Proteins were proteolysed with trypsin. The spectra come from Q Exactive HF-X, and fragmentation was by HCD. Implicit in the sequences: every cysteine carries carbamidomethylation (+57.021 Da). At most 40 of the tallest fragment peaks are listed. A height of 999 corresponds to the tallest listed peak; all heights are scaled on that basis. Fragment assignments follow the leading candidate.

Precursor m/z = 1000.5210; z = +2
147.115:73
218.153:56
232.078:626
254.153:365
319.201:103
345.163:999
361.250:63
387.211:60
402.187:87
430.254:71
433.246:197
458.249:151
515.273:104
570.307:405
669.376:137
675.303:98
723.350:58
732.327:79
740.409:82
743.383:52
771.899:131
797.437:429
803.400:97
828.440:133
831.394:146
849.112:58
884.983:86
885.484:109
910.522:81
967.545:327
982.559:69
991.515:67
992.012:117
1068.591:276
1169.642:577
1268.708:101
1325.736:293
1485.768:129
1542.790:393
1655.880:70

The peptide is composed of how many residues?
It contains 20 residues.

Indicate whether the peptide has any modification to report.
No.

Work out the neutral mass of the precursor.
The value is 1999.027 Da, the product of (m/z − 1.00728) and 2.

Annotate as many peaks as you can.
147.12 (y1 +K), 218.15 (y2 +A), 319.20 (y3 +T), 433.25 (y4 +N), 570.31 (y5 +H), 669.38 (y6 +V), 740.41 (y7 +A), 797.44 (y8 +G), 910.52 (y9 +I), 967.55 (y10 +G), 1068.59 (y11 +T), 1169.64 (y12 +T), 1268.71 (y13 +V), 1325.74 (y14 +G), 1485.77 (y15 +C), 743.38 (y15^2), 1542.79 (y16 +G), 771.90 (y16^2), 1655.88 (y17 +L), 828.44 (y17^2), 884.98 (y18^2 +L), 232.08 (b2 +AC), 345.16 (b3 +L), 458.25 (b4 +L), 515.27 (b5 +G), 675.30 (b6 +C), 732.33 (b7 +G), 831.39 (b8 +V), 430.25 (a4), 803.40 (a8), 991.52 (precursor-H2O^2), 992.01 (precursor-NH3^2), 387.21 (int CLL), 885.48 (y18^2 iso1)

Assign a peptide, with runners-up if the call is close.
ACLLGCGVTTGIGAVHNTAK [very high]

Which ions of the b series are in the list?
b2, b3, b4, b5, b6, b7 and b8.

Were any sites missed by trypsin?
None were missed.

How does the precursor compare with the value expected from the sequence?
The calculated m/z equals 1000.5062; accordingly, the error equals +14.8 ppm.